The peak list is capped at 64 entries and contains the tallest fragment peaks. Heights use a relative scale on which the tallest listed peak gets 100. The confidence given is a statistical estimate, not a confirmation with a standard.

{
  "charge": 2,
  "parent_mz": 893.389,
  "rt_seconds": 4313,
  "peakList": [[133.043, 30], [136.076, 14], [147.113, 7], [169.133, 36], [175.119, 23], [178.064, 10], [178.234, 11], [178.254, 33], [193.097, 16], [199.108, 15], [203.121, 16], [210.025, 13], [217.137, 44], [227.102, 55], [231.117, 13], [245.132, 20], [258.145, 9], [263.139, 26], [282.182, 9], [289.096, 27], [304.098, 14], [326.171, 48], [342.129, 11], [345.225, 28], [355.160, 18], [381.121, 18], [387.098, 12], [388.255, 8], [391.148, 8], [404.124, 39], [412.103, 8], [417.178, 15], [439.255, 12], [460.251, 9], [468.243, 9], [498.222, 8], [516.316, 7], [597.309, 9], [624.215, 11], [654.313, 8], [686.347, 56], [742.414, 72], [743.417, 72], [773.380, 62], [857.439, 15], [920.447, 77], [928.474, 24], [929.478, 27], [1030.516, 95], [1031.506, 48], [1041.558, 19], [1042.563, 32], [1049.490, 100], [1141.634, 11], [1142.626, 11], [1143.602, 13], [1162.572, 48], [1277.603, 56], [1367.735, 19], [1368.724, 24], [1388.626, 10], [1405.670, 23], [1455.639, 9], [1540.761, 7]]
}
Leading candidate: GYC(+57.02)QDIEFSPEDAVR
Assignment confidence: confident
Next best: nothing close
Modifications: carbamidomethylation on C3 | Monoisotopic mass: 1784.7676 Da | Intensity explained: 38% | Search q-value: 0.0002 | Neutral mass: 1784.763 Da
Peak identities: 175.119 = y1, 345.225 = y3, 460.251 = y4, 686.347 = y6, 773.380 = y7, 920.447 = y8, 1049.490 = y9, 1162.572 = y10, 1277.603 = y11, 1405.670 = y12, 381.121 = b3, 624.215 = b5, 1388.626 = y12-NH3, 193.097 = a2, 342.129 = PED internal, 404.124 = C(+57.02)QD internal, 133.043 = C(cam) immonium, 136.076 = Y immonium
Probably co-isolated: LMGDPEVIADPEQLQK (2+, m/z 891.95): 147.113 = y1, 245.132 = b2, 388.255 = y3, 417.178 = b4, 516.316 = y4, 742.414 = y6, 857.439 = y7, 928.474 = y8, 1041.558 = y9

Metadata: The sample analysed here came from Moorella thermoacetica ATCC 39073. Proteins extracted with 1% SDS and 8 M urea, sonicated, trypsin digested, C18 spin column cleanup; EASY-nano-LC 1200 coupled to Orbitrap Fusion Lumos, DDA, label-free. Recorded for this sample: strain: ATCC 39073. Protein digestion was performed with trypsin. Fragmentation: HCD; instrument: Orbitrap Fusion Lumos.